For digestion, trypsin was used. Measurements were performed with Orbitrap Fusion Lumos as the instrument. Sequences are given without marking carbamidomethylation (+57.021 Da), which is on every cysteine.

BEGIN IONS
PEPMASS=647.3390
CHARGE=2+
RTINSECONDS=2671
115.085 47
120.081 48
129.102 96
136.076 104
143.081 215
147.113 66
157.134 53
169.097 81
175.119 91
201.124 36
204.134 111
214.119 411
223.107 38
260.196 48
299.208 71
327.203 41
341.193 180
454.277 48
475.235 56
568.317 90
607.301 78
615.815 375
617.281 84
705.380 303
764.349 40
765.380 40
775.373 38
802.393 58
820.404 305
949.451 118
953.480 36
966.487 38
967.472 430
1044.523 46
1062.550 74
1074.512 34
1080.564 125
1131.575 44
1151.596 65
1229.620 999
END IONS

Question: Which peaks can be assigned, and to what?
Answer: y(1) = 147.113 | y(2) = 204.134 | y(3) = 341.193 | y(4) = 454.277 | y(5) = 568.317 | y(6) = 705.380 | y(7) = 820.404 | y(8) = 967.472 | y(9) = 1080.564 | y(10) = 1151.596 | b(2) = 143.081 | b(3) = 214.119 | b(4) = 327.203 | b(9) = 953.480 | y(1)-H2O = 129.102 | a(2) = 115.085 | a(4) = 299.208 | imm F = 120.081

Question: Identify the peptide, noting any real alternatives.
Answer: AAALFN[Deamidated]HNIHGK
Reliability: 99%

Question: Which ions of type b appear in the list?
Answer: b2, b3, b4 and b9.

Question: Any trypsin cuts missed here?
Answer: It has none.